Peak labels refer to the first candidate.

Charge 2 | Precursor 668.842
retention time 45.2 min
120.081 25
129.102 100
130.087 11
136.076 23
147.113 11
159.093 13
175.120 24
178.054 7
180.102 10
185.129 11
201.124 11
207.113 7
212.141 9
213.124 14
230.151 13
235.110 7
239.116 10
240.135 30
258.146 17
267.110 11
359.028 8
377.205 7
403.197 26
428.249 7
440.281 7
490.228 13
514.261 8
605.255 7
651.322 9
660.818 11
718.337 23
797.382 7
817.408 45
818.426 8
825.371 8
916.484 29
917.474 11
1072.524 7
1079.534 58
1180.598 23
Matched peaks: a1 (129.102), imm Y (136.076), y1 (175.120), a2 (230.151), b2-H2O (240.135), b2 (258.146), b3-H2O (403.197), y4 (490.228), y5 (605.255), y6 (718.337), y7 (817.408), y8 (916.484), y9 (1079.534), y10 (1180.598)
Proposed peptide: (cam)-VTYVVLDEADR
Confidence in the match: 80%
Also possible: none of these (prob. 20%)

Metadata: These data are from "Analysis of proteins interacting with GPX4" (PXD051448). Sample organism: Homo sapiens. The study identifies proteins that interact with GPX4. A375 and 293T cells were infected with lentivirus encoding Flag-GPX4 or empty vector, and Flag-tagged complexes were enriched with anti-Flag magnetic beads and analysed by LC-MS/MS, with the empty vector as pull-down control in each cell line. The sample: strain: HEK293T; material: cell lysate; genotype: overexpression of Flag-GPX4; extract: anti-Flag immunoprecipitation. Protein cleavage by trypsin. Acquisition details: instrument LTQ Orbitrap, fragmentation HCD.